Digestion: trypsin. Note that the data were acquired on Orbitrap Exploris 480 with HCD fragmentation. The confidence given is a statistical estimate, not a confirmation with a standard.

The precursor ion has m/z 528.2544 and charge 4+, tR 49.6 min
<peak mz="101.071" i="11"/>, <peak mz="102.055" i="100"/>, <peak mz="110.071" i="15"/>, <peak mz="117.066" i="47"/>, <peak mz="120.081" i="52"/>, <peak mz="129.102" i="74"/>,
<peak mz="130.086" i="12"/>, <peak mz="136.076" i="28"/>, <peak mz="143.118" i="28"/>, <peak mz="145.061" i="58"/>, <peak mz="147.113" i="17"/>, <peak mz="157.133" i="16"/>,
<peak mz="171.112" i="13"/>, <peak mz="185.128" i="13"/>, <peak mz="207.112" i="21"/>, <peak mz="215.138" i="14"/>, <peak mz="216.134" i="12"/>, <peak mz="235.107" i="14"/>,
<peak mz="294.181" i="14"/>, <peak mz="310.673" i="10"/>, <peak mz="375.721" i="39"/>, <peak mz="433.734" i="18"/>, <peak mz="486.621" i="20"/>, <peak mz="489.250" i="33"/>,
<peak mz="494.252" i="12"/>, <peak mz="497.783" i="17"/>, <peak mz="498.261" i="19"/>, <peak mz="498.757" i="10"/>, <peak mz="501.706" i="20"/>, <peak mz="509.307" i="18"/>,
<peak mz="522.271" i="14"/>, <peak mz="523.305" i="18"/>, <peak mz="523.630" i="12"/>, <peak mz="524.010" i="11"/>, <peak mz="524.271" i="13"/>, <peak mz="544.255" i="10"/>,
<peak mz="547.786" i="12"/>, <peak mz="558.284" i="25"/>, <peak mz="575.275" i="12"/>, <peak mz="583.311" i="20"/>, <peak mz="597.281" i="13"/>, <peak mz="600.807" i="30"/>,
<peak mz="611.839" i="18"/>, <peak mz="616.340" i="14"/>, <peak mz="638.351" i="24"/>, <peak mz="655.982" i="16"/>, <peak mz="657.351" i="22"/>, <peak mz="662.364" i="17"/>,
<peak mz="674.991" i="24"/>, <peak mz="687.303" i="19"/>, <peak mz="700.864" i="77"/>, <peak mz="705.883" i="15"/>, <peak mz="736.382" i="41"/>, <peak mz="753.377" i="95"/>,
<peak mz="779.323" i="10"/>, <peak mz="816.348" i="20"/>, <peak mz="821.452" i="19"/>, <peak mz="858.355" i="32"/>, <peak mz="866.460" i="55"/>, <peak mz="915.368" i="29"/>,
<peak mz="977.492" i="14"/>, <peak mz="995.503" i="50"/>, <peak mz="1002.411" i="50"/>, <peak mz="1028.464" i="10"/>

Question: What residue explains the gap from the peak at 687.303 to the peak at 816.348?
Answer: Spacing 129.045 -> glutamate (E), residue mass 129.043.

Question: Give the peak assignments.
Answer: 147.113 is y1; 294.181 is y2; 509.307 is y4; 638.351 is y5; 753.377 is y6; 866.460 is y7; 433.734 is y7(2+); 995.503 is y8; 583.311 is y10(2+); 655.982 is y17(3+); 674.991 is y18(3+); 145.061 is b2; 687.303 is b7; 816.348 is b8; 1002.411 is b10; 501.706 is b10(2+); 129.102 is y1-18; 130.086 is y1-17; 310.673 is y5-18(2+); 977.492 is y8-18; 489.250 is y8-18(2+); 117.066 is a2; 143.118 is int GI-28; 171.112 is int GI; 216.134 is int SK; 102.055 is imm E; 120.081 is imm F

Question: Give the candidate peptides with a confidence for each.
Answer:
  SGGERAEEEGIEIDESKFK: 99%

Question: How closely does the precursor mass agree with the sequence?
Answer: Against the calculated m/z of 528.2538, the error is +1.1 ppm.

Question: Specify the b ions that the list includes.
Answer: b2, b7, b8 and b10.

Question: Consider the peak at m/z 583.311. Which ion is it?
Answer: The annotation at m/z 583.311 is y10(2+), which stands for the last 10 residues (GIEIDESKFK), charge 2+.

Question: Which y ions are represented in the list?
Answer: y1, y2, y4, y5, y6, y7, y8, y10, y17 and y18.